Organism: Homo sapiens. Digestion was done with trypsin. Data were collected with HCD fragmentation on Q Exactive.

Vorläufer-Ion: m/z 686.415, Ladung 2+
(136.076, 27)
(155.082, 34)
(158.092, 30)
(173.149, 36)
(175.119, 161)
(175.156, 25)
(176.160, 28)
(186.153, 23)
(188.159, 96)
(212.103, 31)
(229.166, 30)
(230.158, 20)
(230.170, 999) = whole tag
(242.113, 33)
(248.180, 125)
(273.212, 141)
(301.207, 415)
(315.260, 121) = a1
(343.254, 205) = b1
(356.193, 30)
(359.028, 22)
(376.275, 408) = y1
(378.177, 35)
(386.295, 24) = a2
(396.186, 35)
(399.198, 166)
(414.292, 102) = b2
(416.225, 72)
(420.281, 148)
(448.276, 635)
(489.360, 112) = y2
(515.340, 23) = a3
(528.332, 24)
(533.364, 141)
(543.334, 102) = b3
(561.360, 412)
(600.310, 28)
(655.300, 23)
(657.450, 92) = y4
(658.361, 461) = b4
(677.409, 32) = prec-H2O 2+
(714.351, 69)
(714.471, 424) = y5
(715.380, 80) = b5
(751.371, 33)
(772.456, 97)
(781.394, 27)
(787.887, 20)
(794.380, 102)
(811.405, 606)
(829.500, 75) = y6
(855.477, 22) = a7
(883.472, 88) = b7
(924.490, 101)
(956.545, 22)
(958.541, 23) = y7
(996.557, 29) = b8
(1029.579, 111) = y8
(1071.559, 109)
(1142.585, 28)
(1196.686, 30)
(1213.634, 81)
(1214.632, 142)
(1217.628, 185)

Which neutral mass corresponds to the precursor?
Computed: 1370.815 Da. Method: (m/z − 1.00728) × 2.

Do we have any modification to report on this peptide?
Yes, the peptide bears a TMT 6/10/11-plex tag on the N-terminus and a TMT 6/10/11-plex tag on K9.

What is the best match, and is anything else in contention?
[+229.1629]-LAEDGPAIK[+229.1629] - very strong
Apparently also in the isolation window: [+229.1629]-AFIPGGPSPGSR, 2+, precursor 686.38. Ions: 175.12 y1, 416.23 y4, 448.28 b2, 561.36 b3, 600.31 y6, 714.35 y8, 772.46 b6, 811.41 y9, 924.49 y10, 956.55 b8, 1071.56 y11